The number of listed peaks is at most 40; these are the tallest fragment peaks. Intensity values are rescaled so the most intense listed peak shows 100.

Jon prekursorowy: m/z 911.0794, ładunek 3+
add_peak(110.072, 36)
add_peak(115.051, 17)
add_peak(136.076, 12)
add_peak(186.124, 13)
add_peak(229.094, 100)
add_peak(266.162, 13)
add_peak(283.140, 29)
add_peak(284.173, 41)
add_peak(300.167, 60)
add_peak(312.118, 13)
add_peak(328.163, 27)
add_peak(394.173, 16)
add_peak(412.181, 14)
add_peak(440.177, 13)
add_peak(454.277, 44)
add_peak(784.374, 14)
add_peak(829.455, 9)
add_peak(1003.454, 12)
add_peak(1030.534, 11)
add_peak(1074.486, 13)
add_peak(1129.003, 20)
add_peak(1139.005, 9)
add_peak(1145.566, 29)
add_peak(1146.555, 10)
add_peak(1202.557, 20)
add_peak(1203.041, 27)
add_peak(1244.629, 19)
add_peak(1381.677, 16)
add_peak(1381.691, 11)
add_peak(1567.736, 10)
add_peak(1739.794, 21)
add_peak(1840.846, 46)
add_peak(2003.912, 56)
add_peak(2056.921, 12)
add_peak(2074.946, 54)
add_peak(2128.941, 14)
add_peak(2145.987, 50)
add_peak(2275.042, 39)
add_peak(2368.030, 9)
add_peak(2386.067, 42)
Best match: GGNVEEAAYTGDGEHVNSDFLN[Deamidated]GLHK
Probability correct: 95%
Alternative assignments: none in contention
Mods: deamidation on N22; Elemental formula: C116H171N33O44; Theoretical neutral mass: 2730.2158 Da; Intensity explained: 81%; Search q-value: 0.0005; Species: Bacillus subtilis
Matched peaks: 229.09: b3 | 300.17: a4 | 2003.91: y18 | 2074.95: y19 | 2145.99: y20 | 1840.85: y17 | 454.28: y4 | 2386.07: y22-H2O | 284.17: y2 | 2275.04: y21 | 110.07: Imm-H | 1145.57: y10 | 328.16: b4 | 1739.79: y16 | 1129.00: y21-H2O^2 | 1202.56: y22^2 | 1244.63: y11 | 115.05: b2 | 784.37: y14^2 | 2128.94: y20-NH3 | 266.16: y2-H2O | 440.18: b5-NH3 | 2056.92: y19-H2O | 136.08: Imm-Y | 1381.69: y12 | 1567.74: y14 | 829.46: y7

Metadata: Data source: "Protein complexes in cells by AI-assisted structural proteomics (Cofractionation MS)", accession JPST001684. Origin (species): Bacillus subtilis subsp. subtilis str. 168. Sample details: strain: 168. The protein sample was treated with trypsin for digestion. These spectra were measured on Q Exactive.